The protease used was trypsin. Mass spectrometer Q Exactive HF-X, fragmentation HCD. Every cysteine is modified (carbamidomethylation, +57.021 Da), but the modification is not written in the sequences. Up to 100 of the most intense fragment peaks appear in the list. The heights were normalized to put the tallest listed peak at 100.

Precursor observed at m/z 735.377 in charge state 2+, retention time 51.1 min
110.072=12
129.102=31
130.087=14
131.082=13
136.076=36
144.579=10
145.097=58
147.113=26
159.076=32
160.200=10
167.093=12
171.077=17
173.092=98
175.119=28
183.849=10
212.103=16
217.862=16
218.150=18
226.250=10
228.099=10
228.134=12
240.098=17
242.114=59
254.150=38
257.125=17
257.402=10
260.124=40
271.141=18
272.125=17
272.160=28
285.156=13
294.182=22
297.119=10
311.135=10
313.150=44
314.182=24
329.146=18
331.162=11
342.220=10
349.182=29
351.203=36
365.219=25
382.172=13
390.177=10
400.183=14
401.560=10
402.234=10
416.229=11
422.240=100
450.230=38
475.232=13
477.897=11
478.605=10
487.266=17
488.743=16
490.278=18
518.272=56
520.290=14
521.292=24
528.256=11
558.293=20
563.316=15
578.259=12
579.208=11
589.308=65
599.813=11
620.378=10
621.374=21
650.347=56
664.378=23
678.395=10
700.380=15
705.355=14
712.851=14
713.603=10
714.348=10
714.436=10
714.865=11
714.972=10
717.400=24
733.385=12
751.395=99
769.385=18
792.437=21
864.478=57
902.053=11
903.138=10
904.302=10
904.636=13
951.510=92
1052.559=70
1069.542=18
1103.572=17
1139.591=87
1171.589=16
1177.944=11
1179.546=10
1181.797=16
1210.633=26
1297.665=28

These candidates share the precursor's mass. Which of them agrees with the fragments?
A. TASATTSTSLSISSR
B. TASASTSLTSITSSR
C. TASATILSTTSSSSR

B = TASASTSLTSITSSR. Ion types: b and y; matched: 8 for A, 15 for B and 8 for C.

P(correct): 0.99
Identified fragments: 175.119 -> y1, 349.182 -> y3, 450.230 -> y4, 563.316 -> y5, 650.347 -> y6, 751.395 -> y7, 864.478 -> y8, 951.510 -> y9, 1052.559 -> y10, 1139.591 -> y11, 1210.633 -> y12, 1297.665 -> y13, 173.092 -> b2, 260.124 -> b3, 331.162 -> b4, 733.385 -> y7-H2O, 518.272 -> y10-NH3++, 242.114 -> b3-H2O, 313.150 -> b4-H2O, 400.183 -> b5-H2O, 145.097 -> a2, 131.082 -> AS-CO internal, 159.076 -> AS internal